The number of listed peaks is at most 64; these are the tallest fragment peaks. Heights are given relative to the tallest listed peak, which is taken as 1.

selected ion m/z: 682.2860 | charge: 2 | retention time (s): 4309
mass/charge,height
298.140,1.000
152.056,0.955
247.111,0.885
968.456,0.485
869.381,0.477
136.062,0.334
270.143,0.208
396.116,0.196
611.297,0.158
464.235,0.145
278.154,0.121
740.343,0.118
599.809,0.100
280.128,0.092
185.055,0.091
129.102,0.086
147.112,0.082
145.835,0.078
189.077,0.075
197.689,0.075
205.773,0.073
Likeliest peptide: S[Phospho]DLVEEFWMK
How sure: 0.99
PTMs: phosphorylation on S1
Error: +0.5 ppm
Share of listed intensity explained: 51%
Backbone bonds with an ion: 7 of 9
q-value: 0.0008
From protein: [F-actin]-monooxygenase MICAL3 (MICAL3, Q7RTP6)
Position in protein: 1321-1330
Species: Homo sapiens
Stretches of unproven order: S1-L3
Fragment ions: 147.112 [y(1)], 278.154 [y(2)], 464.235 [y(3)], 611.297 [y(4)], 740.343 [y(5)], 869.381 [y(6)], 968.456 [y(7)], 396.116 [b(3)], 129.102 [y(1)-H2O], 185.055 [b(2)-H3PO4], 298.140 [b(3)-H3PO4]

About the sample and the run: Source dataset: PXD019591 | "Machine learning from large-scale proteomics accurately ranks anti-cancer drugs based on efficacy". Organism: Homo sapiens. Conditions of this sample: material: cancer cell line. Digestion of the proteins employed trypsin. Instrument: Q Exactive Plus.